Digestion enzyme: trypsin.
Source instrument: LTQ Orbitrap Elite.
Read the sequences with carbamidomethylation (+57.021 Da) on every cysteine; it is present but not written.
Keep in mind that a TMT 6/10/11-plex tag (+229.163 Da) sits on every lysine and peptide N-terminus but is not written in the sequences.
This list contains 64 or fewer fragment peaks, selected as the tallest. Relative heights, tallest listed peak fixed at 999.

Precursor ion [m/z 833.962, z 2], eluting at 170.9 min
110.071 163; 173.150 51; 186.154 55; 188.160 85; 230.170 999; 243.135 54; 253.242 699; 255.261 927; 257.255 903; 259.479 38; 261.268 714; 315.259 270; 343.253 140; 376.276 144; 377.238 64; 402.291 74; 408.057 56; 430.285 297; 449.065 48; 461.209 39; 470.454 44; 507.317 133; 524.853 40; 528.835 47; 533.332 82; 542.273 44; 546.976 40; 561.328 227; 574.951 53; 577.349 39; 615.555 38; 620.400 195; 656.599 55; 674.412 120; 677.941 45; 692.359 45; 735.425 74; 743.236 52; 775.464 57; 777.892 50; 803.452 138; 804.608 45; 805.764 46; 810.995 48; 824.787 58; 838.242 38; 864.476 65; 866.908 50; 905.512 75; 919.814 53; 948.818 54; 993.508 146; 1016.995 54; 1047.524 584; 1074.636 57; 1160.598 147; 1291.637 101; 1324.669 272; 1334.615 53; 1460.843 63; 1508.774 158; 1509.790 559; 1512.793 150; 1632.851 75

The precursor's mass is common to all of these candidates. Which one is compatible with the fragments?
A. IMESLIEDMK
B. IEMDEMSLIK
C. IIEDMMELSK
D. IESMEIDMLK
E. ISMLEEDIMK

The peptide is ISMLEEDIMK (E). The number of matched b and y ions is 8 for A, 4 for B, 4 for C, 7 for D and 15 for E.

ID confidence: firm
Assignments:
- y1, 376.28
- y2, 507.32
- y3, 620.40
- y4, 735.43
- y5, 864.48
- y6, 993.51
- y9, 1324.67
- b1, 343.25
- b2, 430.29
- b3, 561.33
- b4, 674.41
- b5, 803.45
- b7, 1047.52
- b8, 1160.60
- b9, 1291.64
- a1, 315.26
- a2, 402.29
- a3, 533.33
- a5, 775.46
- int SMLE, 461.21
- intact tag, 230.17